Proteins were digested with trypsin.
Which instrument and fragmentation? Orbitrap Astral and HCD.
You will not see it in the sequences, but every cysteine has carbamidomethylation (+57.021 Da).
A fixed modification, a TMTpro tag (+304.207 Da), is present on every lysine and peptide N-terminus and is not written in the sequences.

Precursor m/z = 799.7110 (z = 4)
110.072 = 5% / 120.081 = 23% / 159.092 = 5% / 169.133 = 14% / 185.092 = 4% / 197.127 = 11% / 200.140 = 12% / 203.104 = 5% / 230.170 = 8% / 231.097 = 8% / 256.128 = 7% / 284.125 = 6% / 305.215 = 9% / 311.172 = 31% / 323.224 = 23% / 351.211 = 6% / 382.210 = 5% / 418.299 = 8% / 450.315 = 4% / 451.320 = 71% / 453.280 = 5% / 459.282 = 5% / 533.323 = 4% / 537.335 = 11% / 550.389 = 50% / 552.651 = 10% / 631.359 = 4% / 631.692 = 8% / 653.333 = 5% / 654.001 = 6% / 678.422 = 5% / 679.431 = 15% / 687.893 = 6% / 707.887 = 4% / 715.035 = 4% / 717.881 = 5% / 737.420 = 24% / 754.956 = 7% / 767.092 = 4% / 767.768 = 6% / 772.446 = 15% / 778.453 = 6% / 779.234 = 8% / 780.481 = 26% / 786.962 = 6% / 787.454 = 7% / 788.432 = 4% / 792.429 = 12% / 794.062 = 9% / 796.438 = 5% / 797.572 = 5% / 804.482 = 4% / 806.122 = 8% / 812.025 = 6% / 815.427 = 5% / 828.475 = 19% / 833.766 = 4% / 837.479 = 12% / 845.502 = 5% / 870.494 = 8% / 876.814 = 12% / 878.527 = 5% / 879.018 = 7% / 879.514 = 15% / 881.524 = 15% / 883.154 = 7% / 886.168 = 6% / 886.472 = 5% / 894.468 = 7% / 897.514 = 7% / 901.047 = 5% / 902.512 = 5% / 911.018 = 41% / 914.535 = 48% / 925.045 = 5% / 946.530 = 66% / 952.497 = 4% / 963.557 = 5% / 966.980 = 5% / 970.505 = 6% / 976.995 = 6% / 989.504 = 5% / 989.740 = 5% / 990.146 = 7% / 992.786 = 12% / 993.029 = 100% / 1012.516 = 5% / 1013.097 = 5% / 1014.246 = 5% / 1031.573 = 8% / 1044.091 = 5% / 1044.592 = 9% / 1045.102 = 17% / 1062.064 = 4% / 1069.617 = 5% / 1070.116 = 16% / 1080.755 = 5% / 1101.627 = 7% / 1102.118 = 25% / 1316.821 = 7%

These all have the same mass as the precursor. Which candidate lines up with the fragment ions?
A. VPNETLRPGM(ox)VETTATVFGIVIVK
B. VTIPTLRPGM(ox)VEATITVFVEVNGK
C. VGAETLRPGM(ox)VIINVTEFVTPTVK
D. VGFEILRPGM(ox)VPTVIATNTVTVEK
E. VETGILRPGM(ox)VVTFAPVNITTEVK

The answer is E, VETGILRPGM(ox)VVTFAPVNITTEVK.

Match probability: 98%
Interpreted peaks:
imm F 120.081
intact tag 305.215
int(PVN) 311.172
int(APVN) 382.210
y1 451.320
b2 533.323
b7²⁺ 537.335
y2 550.389
y3 679.431
b10²⁺ 687.893
b11²⁺ 737.420
b12-NH3²⁺ 778.453
y4 780.481
b12²⁺ 786.962
b5 804.482
b13-H2O²⁺ 828.475
b13²⁺ 837.479
y5 881.524
b14-NH3²⁺ 902.512
b14²⁺ 911.018
b15²⁺ 946.530
b17²⁺ 1044.592
b17²⁺ 13C 1045.102
b18²⁺ 1101.627